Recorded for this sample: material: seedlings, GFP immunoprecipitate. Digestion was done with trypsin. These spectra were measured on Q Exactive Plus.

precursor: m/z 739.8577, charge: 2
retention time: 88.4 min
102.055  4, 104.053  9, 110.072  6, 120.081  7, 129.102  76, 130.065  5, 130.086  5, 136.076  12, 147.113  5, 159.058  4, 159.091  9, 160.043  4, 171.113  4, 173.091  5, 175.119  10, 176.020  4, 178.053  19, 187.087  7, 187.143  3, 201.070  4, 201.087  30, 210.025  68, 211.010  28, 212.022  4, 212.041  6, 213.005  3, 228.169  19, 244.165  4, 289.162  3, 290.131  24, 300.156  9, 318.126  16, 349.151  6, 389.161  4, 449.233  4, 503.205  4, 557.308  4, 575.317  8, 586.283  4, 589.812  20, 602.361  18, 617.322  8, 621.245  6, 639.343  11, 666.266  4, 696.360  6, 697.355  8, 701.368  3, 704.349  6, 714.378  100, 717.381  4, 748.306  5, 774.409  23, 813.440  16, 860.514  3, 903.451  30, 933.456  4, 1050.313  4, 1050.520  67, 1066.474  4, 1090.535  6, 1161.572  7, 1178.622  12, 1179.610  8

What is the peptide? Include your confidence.
MWANYVPPATNSK 0.99

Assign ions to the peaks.
y(1) at 147.113, y(4) at 449.233, y(6) at 617.322, y(7) at 714.378, y(8) at 813.440, y(10) at 1090.535, y(11) at 1161.572, b(2) at 318.126, b(3) at 389.161, b(4) at 503.205, b(5) at 666.266, y(1)-H2O at 129.102, y(1)-NH3 at 130.086, y(6)-H2O++ at 300.156, y(7)-H2O at 696.360, y(7)-NH3 at 697.355, b(6)-NH3 at 748.306, a(2) at 290.131, internal-ANY at 349.151, Imm-M at 104.053, Imm-Y at 136.076, Imm-W at 159.091

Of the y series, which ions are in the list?
y1, y4, y6, y7, y8, y10 and y11.

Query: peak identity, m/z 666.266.
m/z 666.266 represents b(5), namely the first 5 residues (MWANY), charge 1+.